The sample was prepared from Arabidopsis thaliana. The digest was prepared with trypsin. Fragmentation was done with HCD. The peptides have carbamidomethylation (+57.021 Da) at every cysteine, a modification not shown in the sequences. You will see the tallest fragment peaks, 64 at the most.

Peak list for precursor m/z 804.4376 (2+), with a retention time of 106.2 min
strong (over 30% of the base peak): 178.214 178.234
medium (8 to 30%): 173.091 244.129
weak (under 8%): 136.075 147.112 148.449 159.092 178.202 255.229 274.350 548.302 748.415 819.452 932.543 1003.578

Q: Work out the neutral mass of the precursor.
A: Evaluating 2 × (m/z − 1.00728) gives 1606.861 Da.

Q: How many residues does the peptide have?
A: 17 residues in total.

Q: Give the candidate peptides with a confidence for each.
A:
#1 TAALTM[Oxidation]ALASIGSSVAK | very high

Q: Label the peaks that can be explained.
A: {"244.129": "b3", "173.091": "b2", "819.452": "y9", "748.415": "y8", "548.302": "y6", "147.112": "y1", "932.543": "y10", "1003.578": "y11"}

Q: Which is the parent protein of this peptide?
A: Elongation factor Tu, chloroplastic (TUFA, P17745), residues 96 to 112 (shared; other genes: 1).

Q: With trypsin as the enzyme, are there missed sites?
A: No, none.

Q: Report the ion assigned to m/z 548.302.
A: Ion: y6. m/z: 548.302. Corresponds to the last 6 residues (GSSVAK), charge 1+.